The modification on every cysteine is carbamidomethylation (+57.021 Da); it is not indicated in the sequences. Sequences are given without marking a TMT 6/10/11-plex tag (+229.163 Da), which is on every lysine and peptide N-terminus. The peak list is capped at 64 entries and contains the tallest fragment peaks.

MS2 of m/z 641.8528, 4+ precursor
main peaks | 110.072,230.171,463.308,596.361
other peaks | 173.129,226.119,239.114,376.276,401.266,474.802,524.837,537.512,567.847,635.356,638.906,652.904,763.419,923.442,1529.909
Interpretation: KVDFVSGLHTVCGAGDSK (0.99)
Error: -8.4 ppm | Share of listed intensity explained: 88% | Observed mass: 2563.382 Da | Order not fixed by the main ion series: K1-D3, V5-S6, H9-V11, G13-A14, G15-D16
Peak labels:
376.28 y1
463.31 y2
635.36 y4
763.42 y6
923.44 y7
401.27 b3++
474.80 b4++
567.85 b6++
596.36 b7++
652.90 b8++
239.11 HT internal
110.07 imm. H
230.17 whole tag

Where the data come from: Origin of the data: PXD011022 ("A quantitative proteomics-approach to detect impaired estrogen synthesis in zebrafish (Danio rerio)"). The sample under study is from Danio rerio. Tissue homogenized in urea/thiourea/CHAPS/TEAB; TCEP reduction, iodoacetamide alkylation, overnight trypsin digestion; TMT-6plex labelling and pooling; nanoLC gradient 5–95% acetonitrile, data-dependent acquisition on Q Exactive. Sample details: material: liver; time: 21 days exposure. Proteolytic enzyme: trypsin. Instrument = Q Exactive.